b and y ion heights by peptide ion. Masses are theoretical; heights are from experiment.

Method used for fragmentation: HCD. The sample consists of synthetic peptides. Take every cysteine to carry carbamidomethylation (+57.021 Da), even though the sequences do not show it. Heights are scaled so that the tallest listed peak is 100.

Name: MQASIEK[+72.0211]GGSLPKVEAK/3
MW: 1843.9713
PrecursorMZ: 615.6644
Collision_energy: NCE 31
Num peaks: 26
147.113 94 y1
218.150 84 y2
260.106 100 b2
331.143 20 b3
336.208 11 y6++
347.193 12 y3
392.750 2 y7++
430.713 1 b7++
446.261 12 y4
464.777 3 y9++
493.287 7 y10++
593.346 22 y11++
657.867 16 y12++
660.302 1 b6
671.409 35 y6
700.366 2 b13++
714.409 5 y13++
757.925 36 y14++
784.493 7 y7
793.443 49 y15++
857.473 11 y16++
871.525 7 y8
928.546 13 y9
985.568 73 y10
1185.684 11 y11
1314.726 7 y12

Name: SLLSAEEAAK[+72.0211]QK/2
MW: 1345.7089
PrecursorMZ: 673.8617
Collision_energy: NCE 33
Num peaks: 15
147.113 4 y1
201.123 100 b2
275.171 11 y2
314.207 12 b3
401.239 4 b4
475.287 24 y3
546.325 23 y4
617.362 23 y5
746.404 27 y6
801.399 2 b8
872.436 1 b9
875.447 31 y7
946.484 30 y8
1033.516 68 y9
1146.600 21 y10

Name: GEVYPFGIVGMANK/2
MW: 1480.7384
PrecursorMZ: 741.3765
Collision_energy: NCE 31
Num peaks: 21
147.113 20 y1
187.071 91 b2
286.140 100 b3
332.193 11 y3
449.203 6 b4
463.233 3 y4
468.752 1 y9++
517.279 26 y10++
520.255 24 y5
598.810 9 y11++
619.323 25 y6
693.324 3 b6
732.407 3 y7
750.346 2 b7
789.429 29 y8
863.430 2 b8
936.497 23 y9
1033.550 73 y10
1150.560 1 b11
1196.613 31 y11
1295.682 1 y12

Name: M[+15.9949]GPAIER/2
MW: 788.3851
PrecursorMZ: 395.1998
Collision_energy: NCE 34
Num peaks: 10
175.119 100 y1
205.064 9 b2
293.171 20 y5++
302.117 2 b3
304.162 15 y2
373.154 1 b4
417.246 29 y3
488.283 45 y4
585.336 44 y5
642.357 50 y6

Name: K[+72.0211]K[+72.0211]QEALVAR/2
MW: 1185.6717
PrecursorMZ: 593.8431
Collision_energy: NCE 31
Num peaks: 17
175.119 18 y1
246.156 20 y2
345.224 15 y3
393.727 1 y7++
401.239 35 b2
458.309 12 y4
493.785 6 y8++
529.298 14 b3
529.346 22 y5
658.341 2 b4
658.388 33 y6
729.378 2 b5
786.447 100 y7
842.462 2 b6
941.530 1 b7
986.563 26 y8
1012.567 1 b8

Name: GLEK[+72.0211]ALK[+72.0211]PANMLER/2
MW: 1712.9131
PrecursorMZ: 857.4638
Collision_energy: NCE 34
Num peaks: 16
171.113 4 b2
175.119 31 y1
300.155 3 b3
304.162 2 y2
417.246 3 y3
500.271 6 b4
571.309 8 b5
572.313 4 y9++
662.329 2 y5
684.393 4 b6
733.366 4 y6
830.419 100 y7
1030.535 33 y8
1143.619 33 y9
1214.656 32 y10
1414.772 7 y11

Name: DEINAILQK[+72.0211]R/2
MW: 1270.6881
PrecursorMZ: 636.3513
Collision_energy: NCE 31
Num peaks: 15
175.119 100 y1
245.077 80 b2
365.235 2 y5++
375.235 27 y2
400.753 1 y6++
457.775 3 y7++
472.204 20 b4
503.294 47 y3
514.317 1 y8++
543.241 30 b5
616.378 93 y4
729.462 58 y5
800.499 42 y6
914.542 61 y7
1027.626 10 y8